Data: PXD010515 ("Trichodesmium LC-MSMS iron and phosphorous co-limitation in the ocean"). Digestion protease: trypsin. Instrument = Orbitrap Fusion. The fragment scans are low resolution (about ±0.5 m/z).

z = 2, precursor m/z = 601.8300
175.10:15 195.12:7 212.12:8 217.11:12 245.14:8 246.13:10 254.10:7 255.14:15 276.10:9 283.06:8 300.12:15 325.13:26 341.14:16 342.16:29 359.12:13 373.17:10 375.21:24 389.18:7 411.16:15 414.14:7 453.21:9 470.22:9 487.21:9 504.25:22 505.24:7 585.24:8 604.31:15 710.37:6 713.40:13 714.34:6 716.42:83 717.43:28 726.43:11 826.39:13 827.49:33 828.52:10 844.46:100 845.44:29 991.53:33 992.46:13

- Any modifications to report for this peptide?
  The answer is no.

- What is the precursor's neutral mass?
  By the relation M = (m/z − 1.00728) × 2, M is 1201.645 Da.

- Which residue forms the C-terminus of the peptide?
  That is arginine (R).

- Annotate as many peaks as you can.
  175.10 is y1, 375.21 is y3, 504.25 is y4, 716.42 is y6, 844.46 is y7, 991.53 is y8, 212.12 is b2, 359.12 is b3, 487.21 is b4, 827.49 is y7-NH3, 195.12 is b2-NH3, 341.14 is b3-H2O, 342.16 is b3-NH3, 470.22 is b4-NH3, 505.24 is y4 iso1, 717.43 is y6 iso1, 828.52 is y7-NH3 iso1, 845.44 is y7 iso1, 992.46 is y8 iso1

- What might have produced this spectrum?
  NPFQIVESLR [secure]

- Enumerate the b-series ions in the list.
  b2, b3 and b4.

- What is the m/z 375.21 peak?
  The peak at m/z 375.21 is assigned to y3, which represents the last 3 residues (SLR), charge 1+.

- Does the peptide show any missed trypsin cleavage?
  It has none.